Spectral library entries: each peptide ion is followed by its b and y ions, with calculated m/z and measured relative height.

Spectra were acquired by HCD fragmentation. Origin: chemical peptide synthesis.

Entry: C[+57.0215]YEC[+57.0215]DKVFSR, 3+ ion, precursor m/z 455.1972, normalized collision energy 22
1) [262.151,6] = y2+
2) [318.695,6] = y5++
3) [324.101,12] = b2+
4) [409.219,41] = y3+
5) [453.144,6] = b3+
6) [456.224,35] = y7++
7) [508.288,18] = y4+
8) [520.745,100] = y8++
9) [602.277,47] = y9++

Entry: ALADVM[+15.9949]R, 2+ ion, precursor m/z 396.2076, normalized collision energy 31
1) [175.119,9] = y1+
2) [185.128,48] = b2+
3) [256.166,3] = b3+
4) [322.154,4] = y2+
5) [360.689,1] = y6++
6) [421.223,24] = y3+
7) [536.250,31] = y4+
8) [607.287,100] = y5+
9) [720.371,4] = y6+

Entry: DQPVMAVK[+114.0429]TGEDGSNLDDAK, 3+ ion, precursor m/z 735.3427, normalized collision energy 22
1) [218.150,1] = y2+
2) [244.093,32] = b2+
3) [341.146,1] = b3+
4) [440.214,2] = b4+
5) [571.254,1] = b5+
6) [611.265,2] = y12++
7) [642.292,2] = b6+
8) [732.334,3] = y13++
9) [741.360,1] = b7+
10) [781.868,2] = y14++
11) [817.387,6] = y15++
12) [819.384,2] = y8+
13) [882.907,14] = y16++
14) [932.441,4] = y17++
15) [934.411,2] = y9+
16) [980.968,100] = y18++
17) [1120.475,2] = y11+
18) [1221.523,2] = y12+

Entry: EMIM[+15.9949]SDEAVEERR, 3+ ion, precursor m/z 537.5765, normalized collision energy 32
1) [166.114,4] = y2++
2) [175.119,12] = y1+
3) [230.635,3] = y3++
4) [261.090,11] = b2+
5) [295.156,1] = y4++
6) [331.220,8] = y2+
7) [344.690,2] = y5++
8) [374.174,1] = b3+
9) [380.209,10] = y6++
10) [444.730,33] = y7++
11) [460.263,4] = y3+
12) [502.244,15] = y8++
13) [545.760,100] = y9++
14) [589.305,2] = y4+
15) [619.278,88] = y10++
16) [675.820,34] = y11++
17) [688.374,2] = y5+
18) [741.340,3] = y12++
19) [888.453,1] = y7+

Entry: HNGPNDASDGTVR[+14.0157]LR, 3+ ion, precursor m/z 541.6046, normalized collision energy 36
1) [175.119,18] = y1+
2) [252.109,51] = b2+
3) [288.203,5] = y2+
4) [309.131,5] = b3+
5) [358.232,100] = y6++
6) [415.746,2] = y7++
7) [459.262,5] = y8++
8) [494.780,71] = y9++
9) [520.226,2] = b5+
10) [552.294,11] = y10++
11) [609.315,8] = y11++
12) [635.253,8] = b6+
13) [657.842,31] = y12++
14) [686.352,86] = y13++
15) [706.290,2] = b7+
16) [715.457,26] = y6+
17) [743.374,80] = y14++
18) [830.484,2] = y7+
19) [908.349,2] = b9+
20) [988.553,2] = y9+